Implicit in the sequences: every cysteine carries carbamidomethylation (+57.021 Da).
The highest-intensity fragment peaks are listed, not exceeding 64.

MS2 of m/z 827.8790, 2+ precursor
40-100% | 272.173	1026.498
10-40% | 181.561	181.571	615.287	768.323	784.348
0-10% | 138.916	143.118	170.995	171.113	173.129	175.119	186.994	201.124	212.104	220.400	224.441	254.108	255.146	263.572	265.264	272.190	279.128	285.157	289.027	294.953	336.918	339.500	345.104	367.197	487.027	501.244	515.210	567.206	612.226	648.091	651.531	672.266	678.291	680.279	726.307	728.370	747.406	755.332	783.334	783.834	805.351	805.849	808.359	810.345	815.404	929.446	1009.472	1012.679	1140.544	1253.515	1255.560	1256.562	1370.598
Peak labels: y1 at 175.119, y2 at 272.173, y4 at 501.244, y5 at 615.287, y6 at 728.370, y7 at 815.404, y8 at 929.446, y9 at 1026.498, y10 at 1140.544, y11 at 1255.560, y12 at 1370.598, b2 at 171.113, b3 at 285.157, b5 at 515.210, b7 at 726.307, y2-17 at 255.146, y9-17 at 1009.472, b6-17 at 612.226, a2 at 143.118, internal SI-28 at 173.129, internal SI at 201.124, internal NP at 212.104, internal NDD at 345.104, y11+i at 1256.562
Plausible peptides:
- GLNDDNPNSINNDPR 0.99
Precursor error: +5.5 ppm; Backbone bonds with an ion: 12 of 14; Organism: Saccharomyces cerevisiae; Neutral mass: 1653.743 Da

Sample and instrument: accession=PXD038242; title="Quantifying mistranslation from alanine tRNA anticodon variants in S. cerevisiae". This sample is of Saccharomyces cerevisiae origin. The sample: material: cells; medium: medium lacking leucine and uracil. Digestion enzyme: trypsin. Run on Orbitrap Eclipse, fragmented with HCD.